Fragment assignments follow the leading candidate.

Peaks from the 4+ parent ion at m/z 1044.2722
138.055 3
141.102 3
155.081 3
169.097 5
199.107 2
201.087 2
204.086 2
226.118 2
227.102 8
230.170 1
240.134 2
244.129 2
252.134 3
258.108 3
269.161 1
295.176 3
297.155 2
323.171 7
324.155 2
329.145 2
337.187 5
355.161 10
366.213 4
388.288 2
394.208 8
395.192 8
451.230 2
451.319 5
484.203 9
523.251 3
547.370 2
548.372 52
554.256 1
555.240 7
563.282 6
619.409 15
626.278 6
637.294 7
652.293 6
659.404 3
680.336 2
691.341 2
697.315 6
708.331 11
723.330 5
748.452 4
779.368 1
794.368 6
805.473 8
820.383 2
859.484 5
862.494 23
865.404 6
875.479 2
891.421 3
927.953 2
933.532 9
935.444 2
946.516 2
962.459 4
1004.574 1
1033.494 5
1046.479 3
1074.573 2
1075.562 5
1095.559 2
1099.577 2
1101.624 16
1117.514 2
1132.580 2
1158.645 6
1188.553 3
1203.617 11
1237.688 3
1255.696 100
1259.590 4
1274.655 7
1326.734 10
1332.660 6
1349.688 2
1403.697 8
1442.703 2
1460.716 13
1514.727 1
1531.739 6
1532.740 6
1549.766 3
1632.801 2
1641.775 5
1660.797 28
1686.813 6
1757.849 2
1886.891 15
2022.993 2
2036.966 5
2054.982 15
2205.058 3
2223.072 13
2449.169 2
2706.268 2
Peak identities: y11 (1255.70); y2 (548.37); b13 (1660.80); y6 (862.49); y9 (1101.62); b15 (1886.89); y3 (619.41); b17 (2054.98); b19 (2223.07); b9 (1203.62); y12 (1326.73); int. EQP (355.16); y7 (933.53); int. EEQP (484.20); int. EP (227.10); int. PGPAA (394.21); y5 (805.47); b11 (1403.70); int. PEPA (395.19); int. APGP (323.17); int. PEQEA (555.24); b10 (1274.66); y10 (1158.65); b12 (1532.74); int. PEPAPA (563.28); int. PAPEQE (652.29); int. PEQEAA (626.28); b5 (859.48); int. PA (169.10); y1 (451.32); b7 (1075.56); int. PAPA (337.19); b17-H2O (2036.97); y4-NH3^2 (366.21); y4 (748.45); int. PG (155.08); int. EQ (258.11); int. PA-CO (141.10); b19-H2O (2205.06); int. PEK[+304.2071] (659.40); int. PAPEQ (523.25); y11-H2O (1237.69); int. PGP (252.13); int. QEA (329.15); int. PGPAAG (451.23); b8 (1132.58); b6 (946.52); int. APA (240.13); b14 (1757.85); b23 (2706.27); int. PEK[+304.2071]SE (875.48); a13 (1632.80); int. EP-CO (199.11); int. QP (226.12); b15-NH3^2 (935.44); int. PEP (324.16); b2 (201.09); int. AAPG (297.16); b21 (2449.17); y8 (1004.57); b12-H2O (1514.73)
Shortlist: {"AEPEK[+304.2071]SEGAAEEQPEPAPAPEQEAAAPGPAAGGEAPK[+304.2071]": 0.99}
Molecular formula: C167[13C]14H283N43[15N]4O65
Calculated monoisotopic mass: 4173.0635 Da
Precursor mass error: -0.9 ppm
Bond coverage: 28 of 36
Organism: Rattus norvegicus
Measured neutral mass: 4173.060 Da
Order not fixed by the main ion series: A1-E2, P3-K5, P16-A17, P18-A19, P20-E21, Q22-E23

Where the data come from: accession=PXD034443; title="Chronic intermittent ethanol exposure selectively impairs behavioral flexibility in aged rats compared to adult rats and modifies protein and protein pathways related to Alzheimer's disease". Species sampled: Rattus norvegicus. The peptides come from proteins digested with trypsin. The instrument was Q Exactive HF.